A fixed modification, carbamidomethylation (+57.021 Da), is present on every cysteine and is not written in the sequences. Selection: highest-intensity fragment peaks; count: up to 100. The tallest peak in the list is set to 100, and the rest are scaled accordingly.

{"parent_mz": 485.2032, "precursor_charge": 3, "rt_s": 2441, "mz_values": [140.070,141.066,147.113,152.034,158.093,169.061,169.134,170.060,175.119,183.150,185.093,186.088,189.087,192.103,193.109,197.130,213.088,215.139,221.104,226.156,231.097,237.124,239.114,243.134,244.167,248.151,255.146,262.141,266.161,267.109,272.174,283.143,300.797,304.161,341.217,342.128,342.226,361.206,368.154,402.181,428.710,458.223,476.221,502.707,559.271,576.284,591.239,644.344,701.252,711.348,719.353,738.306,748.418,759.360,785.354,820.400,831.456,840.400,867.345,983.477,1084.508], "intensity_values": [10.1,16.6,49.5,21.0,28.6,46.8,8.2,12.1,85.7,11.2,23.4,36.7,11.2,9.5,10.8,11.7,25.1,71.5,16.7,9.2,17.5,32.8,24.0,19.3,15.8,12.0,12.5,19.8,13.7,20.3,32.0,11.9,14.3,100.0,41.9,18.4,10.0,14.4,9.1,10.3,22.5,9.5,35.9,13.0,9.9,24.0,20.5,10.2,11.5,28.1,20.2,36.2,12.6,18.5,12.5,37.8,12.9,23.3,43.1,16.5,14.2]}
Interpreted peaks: [(175.119, "y1 +R"), (304.161, "y2 +E"), (591.239, "y5 +DGD"), (738.306, "y6 +F"), (867.345, "y7 +E"), (502.707, "y8++ +H"), (186.088, "b2 +GQ"), (169.061, "b2-NH3"), (158.093, "a2"), (368.154, "internal THE")]
Peptide: GQYTHEFDGDER
Probability: 0.99
Runners-up: nothing close
Modified residues: none; Elemental formula: C61H84N18O24; Monoisotopic mass: 1452.5906 Da; Error: -1.9 ppm; Share of listed intensity explained: 30%; Order not shown by the fragments: G1-Q2, Y3-T4, D8-D10

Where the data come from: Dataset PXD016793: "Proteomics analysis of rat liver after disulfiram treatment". This sample is of Rattus norvegicus origin. Sample conditions: strain: Sprague-Dawley; material: liver; treatment: none (standard diet alone); dose: 0 mg/kg body weight; medium: standard diet; time: 12 weeks. The proteins were cleaved with trypsin. MS/MS on Q Exactive, fragmentation by HCD.